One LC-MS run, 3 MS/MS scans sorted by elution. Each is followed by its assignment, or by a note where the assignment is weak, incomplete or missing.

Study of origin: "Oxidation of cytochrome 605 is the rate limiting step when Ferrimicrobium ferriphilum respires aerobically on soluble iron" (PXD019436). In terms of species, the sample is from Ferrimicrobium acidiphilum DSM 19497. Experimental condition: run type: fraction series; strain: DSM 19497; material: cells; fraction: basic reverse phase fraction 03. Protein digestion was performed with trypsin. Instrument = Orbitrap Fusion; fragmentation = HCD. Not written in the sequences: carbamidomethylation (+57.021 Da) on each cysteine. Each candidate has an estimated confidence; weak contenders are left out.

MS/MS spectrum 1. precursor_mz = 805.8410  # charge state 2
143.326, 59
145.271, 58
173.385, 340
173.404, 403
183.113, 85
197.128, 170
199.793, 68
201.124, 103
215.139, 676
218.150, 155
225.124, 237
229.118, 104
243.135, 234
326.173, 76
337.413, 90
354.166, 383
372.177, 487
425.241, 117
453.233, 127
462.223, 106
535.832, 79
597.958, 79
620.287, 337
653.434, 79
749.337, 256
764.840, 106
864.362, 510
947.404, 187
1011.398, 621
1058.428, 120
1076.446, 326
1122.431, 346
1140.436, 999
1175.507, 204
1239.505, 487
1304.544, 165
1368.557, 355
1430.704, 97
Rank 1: no reliable match

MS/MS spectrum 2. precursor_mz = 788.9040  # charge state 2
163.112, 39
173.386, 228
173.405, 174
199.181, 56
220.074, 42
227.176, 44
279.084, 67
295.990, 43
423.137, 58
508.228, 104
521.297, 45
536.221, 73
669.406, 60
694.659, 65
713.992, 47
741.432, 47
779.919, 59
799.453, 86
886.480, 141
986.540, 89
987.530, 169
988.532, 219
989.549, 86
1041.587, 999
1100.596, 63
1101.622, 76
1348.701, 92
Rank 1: unidentified

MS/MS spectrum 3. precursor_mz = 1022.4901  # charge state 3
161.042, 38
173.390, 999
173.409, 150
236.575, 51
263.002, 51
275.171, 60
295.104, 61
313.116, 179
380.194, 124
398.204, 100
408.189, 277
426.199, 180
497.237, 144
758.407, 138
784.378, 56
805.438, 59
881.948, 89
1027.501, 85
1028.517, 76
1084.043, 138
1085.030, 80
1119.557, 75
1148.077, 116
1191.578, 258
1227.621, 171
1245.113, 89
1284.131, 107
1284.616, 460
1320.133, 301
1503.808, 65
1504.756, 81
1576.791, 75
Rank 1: unidentified